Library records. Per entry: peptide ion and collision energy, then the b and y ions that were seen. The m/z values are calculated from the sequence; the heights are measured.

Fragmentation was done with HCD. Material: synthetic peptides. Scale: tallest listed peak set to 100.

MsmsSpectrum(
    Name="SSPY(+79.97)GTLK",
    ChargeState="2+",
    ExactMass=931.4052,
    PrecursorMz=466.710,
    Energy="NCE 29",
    peak_mz=np.array([147.113, 175.071, 379.678, 418.266, 423.194, 661.296, 758.348, 845.380]),
    y=np.array([7, 13, 100, 3, 7, 7, 50, 1]),
    ion=["y1", "b2", "y6(2+)", "y4", "y7(2+)", "y5", "y6", "y7"]
)

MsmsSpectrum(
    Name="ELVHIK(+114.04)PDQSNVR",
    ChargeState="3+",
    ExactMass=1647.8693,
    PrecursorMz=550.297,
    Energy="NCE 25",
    peak_mz=np.array([175.119, 243.134, 302.164, 388.230, 408.204, 417.745, 475.262, 479.261, 523.785, 529.273, 585.815, 587.814, 592.345, 603.321, 654.344, 703.879, 718.348, 815.401, 834.483]),
    y=np.array([22, 14, 8, 12, 89, 22, 59, 19, 19, 23, 14, 16, 20, 49, 29, 35, 58, 100, 28]),
    ion=["y1", "b2", "y5(2+)", "y3", "y7(2+)", "b6(2+)", "y4", "b4", "b8(2+)", "y8(2+)", "y9(2+)", "b9(2+)", "b5", "y5", "y10(2+)", "y11(2+)", "y6", "y7", "b6"]
)

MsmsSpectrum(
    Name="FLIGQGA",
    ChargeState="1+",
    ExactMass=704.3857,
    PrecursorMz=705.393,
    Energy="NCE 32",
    peak_mz=np.array([147.076, 261.160, 275.135, 332.156, 374.244, 431.265, 445.241, 558.325, 559.324, 616.345]),
    y=np.array([3, 100, 15, 15, 12, 7, 18, 2, 4, 2]),
    ion=["y2", "b2", "y3", "y4", "b3", "b4", "y5", "y6", "b5", "b6"]
)